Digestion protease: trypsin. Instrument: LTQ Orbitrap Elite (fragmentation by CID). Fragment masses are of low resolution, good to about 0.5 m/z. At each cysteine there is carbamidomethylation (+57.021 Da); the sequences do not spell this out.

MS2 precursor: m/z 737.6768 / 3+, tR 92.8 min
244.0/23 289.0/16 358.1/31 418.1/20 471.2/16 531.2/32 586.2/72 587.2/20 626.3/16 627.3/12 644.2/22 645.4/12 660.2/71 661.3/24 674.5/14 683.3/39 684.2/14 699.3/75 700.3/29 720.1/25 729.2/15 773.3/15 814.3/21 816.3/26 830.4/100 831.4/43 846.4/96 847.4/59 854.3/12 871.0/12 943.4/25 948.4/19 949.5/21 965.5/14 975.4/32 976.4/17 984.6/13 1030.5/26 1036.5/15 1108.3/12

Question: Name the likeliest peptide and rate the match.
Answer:
* ANESAKDMTCQEFIDLNPK, 0.99

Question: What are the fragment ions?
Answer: y2 = 244.0 | y3 = 358.1 | y4 = 471.2 | y5 = 586.2 | y5 iso1 = 587.2 | b12 2+ or y11 2+ = 683.3 | y6 = 699.3 | y6 iso1 = 700.3 | y7 = 846.4 | b15 2+ = 871.0 | b9 = 948.4 | y8 = 975.4 | y8 iso1 = 976.4 | b17 2+ = 984.6 | b10 = 1108.3

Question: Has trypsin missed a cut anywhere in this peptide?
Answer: Uncut after K6; total 1.

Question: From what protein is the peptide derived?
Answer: Acid stress chaperone HdeB (hdeB, P0AET2), residues 30 to 48.

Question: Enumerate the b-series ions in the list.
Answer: b9, b10, b15 and b17.